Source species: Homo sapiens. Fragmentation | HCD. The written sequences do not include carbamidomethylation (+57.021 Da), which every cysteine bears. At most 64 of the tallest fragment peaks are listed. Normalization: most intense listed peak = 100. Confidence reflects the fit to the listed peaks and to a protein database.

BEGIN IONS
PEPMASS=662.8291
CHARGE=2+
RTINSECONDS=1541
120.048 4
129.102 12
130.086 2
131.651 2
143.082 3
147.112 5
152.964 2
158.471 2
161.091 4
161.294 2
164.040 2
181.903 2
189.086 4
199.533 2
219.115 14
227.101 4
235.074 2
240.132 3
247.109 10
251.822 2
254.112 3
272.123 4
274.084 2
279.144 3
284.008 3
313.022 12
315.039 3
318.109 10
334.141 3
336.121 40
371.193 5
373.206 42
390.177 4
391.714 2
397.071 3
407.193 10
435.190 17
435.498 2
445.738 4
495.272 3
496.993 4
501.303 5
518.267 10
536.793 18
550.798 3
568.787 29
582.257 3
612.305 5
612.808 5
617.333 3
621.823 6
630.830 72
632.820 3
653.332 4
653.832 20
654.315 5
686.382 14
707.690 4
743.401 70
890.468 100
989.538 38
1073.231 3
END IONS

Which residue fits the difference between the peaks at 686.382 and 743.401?
That is a gap of 57.019, so it matches glycine (G) (residue mass 57.021).

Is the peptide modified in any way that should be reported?
Yes, as follows: oxidation on M3.

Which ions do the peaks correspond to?
- 147.112: y1
- 373.206: y3
- 501.303: y4
- 686.382: y6
- 743.401: y7
- 890.468: y8
- 445.738: y8 2+
- 989.538: y9
- 495.272: y9 2+
- 568.787: y10 2+
- 612.305: y11 2+
- 189.086: b2
- 336.121: b3
- 435.190: b4
- 582.257: b5
- 129.102: y1-H2O
- 130.086: y1-NH3
- 536.793: y10-CH4SO 2+
- 272.123: b3-CH4SO
- 318.109: b3-H2O
- 371.193: b4-CH4SO
- 161.091: a2
- 407.193: a4
- 630.830: p-CH4SO 2+
- 654.315: p-NH3 2+
- 219.115: internal M(ox)V-CO
- 227.101: internal PE
- 235.074: internal SM(ox)
- 247.109: internal M(ox)V
- 334.141: internal SM(ox)V
- 390.177: internal FGGQ
- 612.808: y11 2+ isotope

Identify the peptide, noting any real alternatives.
TSM(ox)VFGGQKPEK (99%)

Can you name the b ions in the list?
b2, b3, b4 and b5.

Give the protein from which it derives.
Trans-1,2-dihydrobenzene-1,2-diol dehydrogenase (DHDH, Q9UQ10), residues 185 to 196.

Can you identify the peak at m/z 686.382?
m/z 686.382 represents y6, namely the last 6 residues (GQKPEK), charge 1+.

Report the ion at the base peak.
m/z 890.468 corresponds to y8, i.e. the last 8 residues (FGGQKPEK), charge 1+.